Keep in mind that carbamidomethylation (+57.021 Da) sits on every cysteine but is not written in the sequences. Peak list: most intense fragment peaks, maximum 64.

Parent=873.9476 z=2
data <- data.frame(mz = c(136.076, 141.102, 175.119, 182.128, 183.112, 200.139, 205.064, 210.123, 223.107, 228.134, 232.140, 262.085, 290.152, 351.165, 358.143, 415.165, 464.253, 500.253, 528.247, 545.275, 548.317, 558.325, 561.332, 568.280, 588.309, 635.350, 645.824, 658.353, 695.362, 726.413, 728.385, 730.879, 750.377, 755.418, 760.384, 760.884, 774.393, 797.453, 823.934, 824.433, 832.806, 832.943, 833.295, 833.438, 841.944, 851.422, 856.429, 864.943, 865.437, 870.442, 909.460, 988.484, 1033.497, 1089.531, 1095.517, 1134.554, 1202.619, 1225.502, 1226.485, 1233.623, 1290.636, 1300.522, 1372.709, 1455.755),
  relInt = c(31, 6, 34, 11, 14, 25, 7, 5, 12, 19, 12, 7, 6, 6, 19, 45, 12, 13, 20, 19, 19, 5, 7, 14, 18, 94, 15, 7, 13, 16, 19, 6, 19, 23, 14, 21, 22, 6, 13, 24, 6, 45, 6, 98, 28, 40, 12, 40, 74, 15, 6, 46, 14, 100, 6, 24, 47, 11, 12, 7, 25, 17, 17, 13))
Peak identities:
175.119,y1 +R
548.317,y4 +PYI
635.350,y5 +S
750.377,y6 +D
851.422,y7 +T
988.484,y8 +H
1089.531,y9 +T
1202.619,y10 +I
1372.709,y12 +GL
760.384,y13²⁺ +M[Oxidation]
228.134,b2 +QV
545.275,b5 +M[Oxidation]GL
658.353,b6 +I
1455.755,y13-CH4SO
728.385,y13-CH4SO²⁺
210.123,b2-H2O
358.143,b3-NH3
415.165,b4-NH3
528.247,b5-NH3
1095.517,b10-NH3
200.139,a2
841.944,parent-CH4SO²⁺
864.943,parent-H2O²⁺
865.437,parent-NH3²⁺
205.064,internal-M[Oxidation]G
136.076,immonium Y
760.884,y13²⁺+i
Suggested sequence: QVM[Oxidation]GLITHTDSPYIR, 99%
Chemical formula: C76H123N21O24S; Precursor error: +2.1 ppm; Explained intensity: 59%; Backbone bonds with an ion: 10 of 14; From protein: Pre-mRNA-splicing factor 38B (PRPF38B, Q5VTL8); Organism: Homo sapiens; Neutral mass: 1745.881 Da

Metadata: Taxonomy: Homo sapiens. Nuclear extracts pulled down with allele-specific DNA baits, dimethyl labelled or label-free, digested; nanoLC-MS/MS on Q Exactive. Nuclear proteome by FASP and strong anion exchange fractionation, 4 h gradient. Proteins were digested with trypsin. Ions fragmented via HCD.